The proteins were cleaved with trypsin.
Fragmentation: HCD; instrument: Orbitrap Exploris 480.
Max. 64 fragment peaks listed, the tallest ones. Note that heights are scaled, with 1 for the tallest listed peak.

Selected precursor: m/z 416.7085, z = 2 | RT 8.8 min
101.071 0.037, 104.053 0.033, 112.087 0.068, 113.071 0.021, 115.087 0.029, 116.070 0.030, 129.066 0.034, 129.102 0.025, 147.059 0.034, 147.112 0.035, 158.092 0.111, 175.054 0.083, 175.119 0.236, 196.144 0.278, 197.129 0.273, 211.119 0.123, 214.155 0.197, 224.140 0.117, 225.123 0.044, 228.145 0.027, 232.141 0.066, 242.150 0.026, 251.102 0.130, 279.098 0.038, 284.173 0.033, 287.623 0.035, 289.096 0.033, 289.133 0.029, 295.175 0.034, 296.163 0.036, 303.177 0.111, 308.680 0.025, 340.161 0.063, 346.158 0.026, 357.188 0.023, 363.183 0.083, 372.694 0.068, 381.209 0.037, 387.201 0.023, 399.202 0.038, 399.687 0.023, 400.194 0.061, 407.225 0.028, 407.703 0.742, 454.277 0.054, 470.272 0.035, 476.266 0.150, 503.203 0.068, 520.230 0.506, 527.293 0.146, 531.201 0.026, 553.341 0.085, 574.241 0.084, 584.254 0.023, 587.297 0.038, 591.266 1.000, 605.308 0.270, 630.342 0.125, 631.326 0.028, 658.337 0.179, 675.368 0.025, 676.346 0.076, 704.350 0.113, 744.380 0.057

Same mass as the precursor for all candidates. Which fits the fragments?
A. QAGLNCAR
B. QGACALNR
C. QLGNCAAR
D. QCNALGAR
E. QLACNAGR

Best fit: E

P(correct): 99%
Assignments: 591.266 y6+, 407.703 precursor-H2O++, 520.230 y5+, 175.119 y1+, 214.155 a2+, 224.140 b2-H2O+, 704.350 y7+, 158.092 y1-NH3+, 303.177 y3+, 574.241 y6-NH3+, 175.054 int. AC, 503.203 y5-NH3+, 112.087 imm. R-NH3, 232.141 y2+, 400.194 y4-NH3+, 225.123 b2-NH3+, 101.071 a1+, 296.163 b3-NH3+, 287.623 y6-NH3++, 295.175 b3-H2O+, 147.059 int. AC-CO, 129.066 int. AG, 289.096 int. ACN, 242.150 b2+, 584.254 b6-NH3+
Probably mixed in: ARELGMR, 2+, precursor 416.73. Ions: 228.145 b2+, 357.188 b3+, 363.183 y3+, 470.272 b4+, 476.266 y4+, 527.293 b5+, 605.308 y5+, 658.337 b6+